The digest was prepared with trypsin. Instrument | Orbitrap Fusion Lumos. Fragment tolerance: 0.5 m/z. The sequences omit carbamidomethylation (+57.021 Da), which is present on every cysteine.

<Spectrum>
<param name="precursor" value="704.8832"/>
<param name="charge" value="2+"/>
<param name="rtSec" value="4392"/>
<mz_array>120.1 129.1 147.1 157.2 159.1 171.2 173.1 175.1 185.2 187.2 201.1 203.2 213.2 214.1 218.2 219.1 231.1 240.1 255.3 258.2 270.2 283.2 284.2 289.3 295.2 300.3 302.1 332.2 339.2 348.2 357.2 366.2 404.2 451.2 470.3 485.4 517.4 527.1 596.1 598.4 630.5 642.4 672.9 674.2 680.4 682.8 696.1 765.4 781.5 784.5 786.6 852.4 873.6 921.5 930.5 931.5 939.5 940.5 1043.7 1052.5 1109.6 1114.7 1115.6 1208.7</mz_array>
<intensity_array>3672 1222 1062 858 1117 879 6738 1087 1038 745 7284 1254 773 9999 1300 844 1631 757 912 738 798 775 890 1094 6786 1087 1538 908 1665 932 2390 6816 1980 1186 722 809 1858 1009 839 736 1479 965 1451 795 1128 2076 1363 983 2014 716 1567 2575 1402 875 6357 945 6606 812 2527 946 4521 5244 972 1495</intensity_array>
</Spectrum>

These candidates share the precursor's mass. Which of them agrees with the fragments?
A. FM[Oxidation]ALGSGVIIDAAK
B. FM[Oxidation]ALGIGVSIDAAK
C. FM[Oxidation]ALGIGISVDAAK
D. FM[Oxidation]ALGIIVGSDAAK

Choose A, FM[Oxidation]ALGSGVIIDAAK.

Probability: 0.99
Fragment matches: y2-NH3+ at 201.1, b3+ at 366.2, b2+ at 295.2, y10+ at 930.5, y12+ at 1114.7, y11+ at 1043.7, y4+ at 404.2, y5+ at 517.4, y8+ at 786.6, y6+ at 630.5, y9+ at 873.6, precursor-H2O++ at 696.1, y2+ at 218.2, y1-H2O+ at 129.1, a4+ at 451.2, b7+ at 680.4, y3+ at 289.3, y1+ at 147.1, y12+ M+1 at 1115.6, y10+ M+1 at 931.5, b3-H2O+ at 348.2